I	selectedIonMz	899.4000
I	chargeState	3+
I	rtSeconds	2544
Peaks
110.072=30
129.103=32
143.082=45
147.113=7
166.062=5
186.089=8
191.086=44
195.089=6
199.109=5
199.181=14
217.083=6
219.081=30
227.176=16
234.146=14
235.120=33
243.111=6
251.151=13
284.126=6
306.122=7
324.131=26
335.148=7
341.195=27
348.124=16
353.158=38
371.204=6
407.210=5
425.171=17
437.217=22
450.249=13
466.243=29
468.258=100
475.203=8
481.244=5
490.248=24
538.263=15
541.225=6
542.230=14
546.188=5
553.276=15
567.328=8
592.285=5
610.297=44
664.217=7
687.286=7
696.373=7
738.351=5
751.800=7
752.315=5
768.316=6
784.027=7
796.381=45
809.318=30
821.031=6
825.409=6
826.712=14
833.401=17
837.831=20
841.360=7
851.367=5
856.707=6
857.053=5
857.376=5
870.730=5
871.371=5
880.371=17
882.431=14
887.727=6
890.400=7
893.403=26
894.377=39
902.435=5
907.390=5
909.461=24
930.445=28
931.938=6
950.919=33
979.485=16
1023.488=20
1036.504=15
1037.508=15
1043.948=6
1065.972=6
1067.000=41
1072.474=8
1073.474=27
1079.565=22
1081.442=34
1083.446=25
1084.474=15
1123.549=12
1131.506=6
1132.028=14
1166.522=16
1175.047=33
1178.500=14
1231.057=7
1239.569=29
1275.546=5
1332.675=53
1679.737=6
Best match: SMESESWGHRGEEN(+0.98)GLLWGPDGHK [firm, 99%]
Monoisotopic mass: 2695.1721 Da
Intensity explained: 48%
Protein match: KN motif and ankyrin repeat domain-containing protein 4 (KANK4, Q5T7N3)
Protein's organism: Homo sapiens
Neutral mass: 2695.178 Da
Residues whose order the peaks leave open: S1-M2, G8-H9, R10-E12, P20-D21, G22-H23
Fragment matches:
| m/z | ion |
|---|---|
| 147.113 | y1 +K |
| 341.195 | y3 +GH |
| 553.276 | y5 +PD |
| 610.297 | y6 +G |
| 796.381 | y7 +W |
| 909.461 | y8 +L |
| 1079.565 | y10 +GL |
| 833.401 | y15^2+ |
| 930.445 | y17^2+ +GH |
| 1023.488 | y18^2+ +W |
| 1067.000 | y19^2+ +S |
| 1131.506 | y20^2+ +E |
| 1175.047 | y21^2+ +S |
| 1239.569 | y22^2+ +E |
| 826.712 | y22^3+ |
| 219.081 | b2 +SM |
| 348.124 | b3 +E |
| 687.286 | b12^2+ |
| 751.800 | b13^2+ +E |
| 809.318 | b14^2+ +N(+0.98) |
| 837.831 | b15^2+ +G |
| 894.377 | b16^2+ +L |
| 950.919 | b17^2+ +L |
| 1043.948 | b18^2+ +W |
| 1072.474 | b19^2+ +G |
| 1178.500 | b21^2+ +PD |
| 1275.546 | b23^2+ +GH |
| 129.103 | y1-18 |
| 592.285 | y6-18 |
| 1166.522 | y21-17^2+ |
| 1231.057 | y22-17^2+ |
| 546.188 | b5-18 |
| 191.086 | a2 |
| 893.403 | precursor-18^3+ |
| 195.089 | int. GH |
| 199.181 | int. LL-28 |
| 217.083 | int. ES |
| 227.176 | int. LL |
| 110.072 | Imm-H |

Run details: organism=Homo sapiens. Fragmentation mode: HCD.